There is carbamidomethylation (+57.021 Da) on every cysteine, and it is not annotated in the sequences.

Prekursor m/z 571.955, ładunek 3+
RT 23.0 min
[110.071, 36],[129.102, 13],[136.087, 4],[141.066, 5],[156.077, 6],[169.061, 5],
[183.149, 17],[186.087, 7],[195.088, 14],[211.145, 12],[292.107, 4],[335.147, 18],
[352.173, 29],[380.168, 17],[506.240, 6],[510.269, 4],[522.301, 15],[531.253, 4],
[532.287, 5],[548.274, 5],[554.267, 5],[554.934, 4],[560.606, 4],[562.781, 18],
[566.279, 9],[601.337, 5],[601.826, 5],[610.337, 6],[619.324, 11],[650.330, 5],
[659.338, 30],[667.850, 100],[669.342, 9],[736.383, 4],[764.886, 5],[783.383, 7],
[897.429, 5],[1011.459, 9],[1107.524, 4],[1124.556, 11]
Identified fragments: 532.287 = y4 | 669.342 = y5 +H | 783.383 = y6 +N | 897.429 = y7 +N | 506.240 = y8²⁺ +N | 1124.556 = y9 +L | 562.781 = y9²⁺ | 619.324 = y10²⁺ +I | 667.850 = y11²⁺ +P | 736.383 = y12²⁺ +H | 764.886 = y13²⁺ +G | 548.274 = y14³⁺ +N | 186.087 = b2 +AN | 380.168 = b4 +GH | 1107.524 = y9-NH3 | 554.267 = y9-NH3²⁺ | 659.338 = y11-NH3²⁺ | 169.061 = b2-NH3 | 352.173 = a4 | 566.279 = prec-NH3³⁺ | 183.149 = int PI-CO | 195.088 = int GH | 211.145 = int PI | 110.071 = Imm-H
Top hit: ANGHPILNNNHRKND, high
Theoretical neutral mass: 1712.8455 Da
Bonds covered: 11 of 14
Source protein: Ceramide synthase 2 (CERS2, Q96G23)
Protein's organism: Homo sapiens
Measured neutral mass: 1712.843 Da
Stretches of unproven order: R12-D15

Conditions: The sample was taken from Homo sapiens. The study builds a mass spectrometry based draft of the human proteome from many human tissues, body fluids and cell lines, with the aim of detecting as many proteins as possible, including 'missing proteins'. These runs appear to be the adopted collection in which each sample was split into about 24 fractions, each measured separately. Which fragmentation method? HCD.